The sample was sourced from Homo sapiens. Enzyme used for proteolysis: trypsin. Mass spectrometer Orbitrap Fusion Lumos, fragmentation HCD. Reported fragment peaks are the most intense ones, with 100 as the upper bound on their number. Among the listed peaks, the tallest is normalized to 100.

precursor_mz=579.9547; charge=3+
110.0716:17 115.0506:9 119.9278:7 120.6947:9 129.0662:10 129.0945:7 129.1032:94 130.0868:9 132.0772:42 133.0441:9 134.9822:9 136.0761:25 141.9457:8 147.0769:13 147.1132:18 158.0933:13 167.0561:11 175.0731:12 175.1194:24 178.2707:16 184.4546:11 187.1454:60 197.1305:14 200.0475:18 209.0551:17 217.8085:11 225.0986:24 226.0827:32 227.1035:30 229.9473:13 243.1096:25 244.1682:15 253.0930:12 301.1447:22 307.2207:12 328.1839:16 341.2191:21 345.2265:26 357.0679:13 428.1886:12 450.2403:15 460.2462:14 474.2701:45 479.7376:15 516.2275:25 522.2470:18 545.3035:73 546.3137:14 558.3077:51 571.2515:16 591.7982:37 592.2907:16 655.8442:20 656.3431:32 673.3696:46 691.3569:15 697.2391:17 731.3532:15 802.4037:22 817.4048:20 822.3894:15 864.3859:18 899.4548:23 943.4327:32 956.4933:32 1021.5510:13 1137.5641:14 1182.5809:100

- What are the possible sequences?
  NQNAKPEGPEQAELGR
Conf.: secure, 99%
Next best: n/a

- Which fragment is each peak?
  y11 at 1182.5809 | y5 at 545.3035 | y6 at 673.3696 | y4 at 474.2701 | y11^2+ at 591.7982 | y6-17 at 656.3431 | b2-17 at 226.0827 | y9 at 956.4933 | int(PE) at 227.1035 | y3 at 345.2265 | b2 at 243.1096 | y1 at 175.1194 | b2-18 at 225.0986 | y8 at 899.4548 | y7 at 802.4037 | y12^2+ at 655.8442 | y6-18^2+ at 328.1839 | b8-17 at 822.3894 | y13^2+ at 691.3569 | y8^2+ at 450.2403 | y1-17 at 158.0933 | b4 at 428.1886